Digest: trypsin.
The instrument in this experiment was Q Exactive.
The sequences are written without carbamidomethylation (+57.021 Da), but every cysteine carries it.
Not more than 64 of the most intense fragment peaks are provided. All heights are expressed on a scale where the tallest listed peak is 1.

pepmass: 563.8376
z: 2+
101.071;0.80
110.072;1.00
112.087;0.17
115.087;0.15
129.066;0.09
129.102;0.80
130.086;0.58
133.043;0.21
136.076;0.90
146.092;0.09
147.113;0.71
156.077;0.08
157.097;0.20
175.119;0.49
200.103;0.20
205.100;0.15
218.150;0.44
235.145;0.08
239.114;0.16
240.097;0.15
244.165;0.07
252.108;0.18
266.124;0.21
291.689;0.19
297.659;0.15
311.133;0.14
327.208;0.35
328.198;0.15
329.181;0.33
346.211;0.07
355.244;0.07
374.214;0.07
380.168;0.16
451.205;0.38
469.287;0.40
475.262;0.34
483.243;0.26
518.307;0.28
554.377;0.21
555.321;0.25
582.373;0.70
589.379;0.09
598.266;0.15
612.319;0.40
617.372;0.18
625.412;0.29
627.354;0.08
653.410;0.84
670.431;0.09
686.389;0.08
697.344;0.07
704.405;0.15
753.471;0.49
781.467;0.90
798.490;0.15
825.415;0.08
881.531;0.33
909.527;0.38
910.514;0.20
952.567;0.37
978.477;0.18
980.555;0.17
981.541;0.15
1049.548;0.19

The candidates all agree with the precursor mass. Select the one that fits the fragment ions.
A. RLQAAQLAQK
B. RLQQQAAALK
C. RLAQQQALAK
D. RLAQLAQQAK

Best fit: D
Compare the matched b and y ions: 5 for A, 2 for B, 5 for C and 11 for D.

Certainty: 99%
Labelled peaks:
147.113  y1 +K
218.150  y2 +A
346.211  y3 +Q
469.287  b4
582.373  b5 +L
291.689  b5 2+
653.410  b6 +A
327.208  b6 2+
781.467  b7 +Q
909.527  b8 +Q
980.555  b9 +A
129.102  y1-H2O
130.086  y1-NH3
328.198  y3-H2O
329.181  y3-NH3
554.377  a5
625.412  a6
753.471  a7
881.531  a8
952.567  a9
555.321  precursor-NH3 2+
101.071  imm Q
112.087  imm R-NH3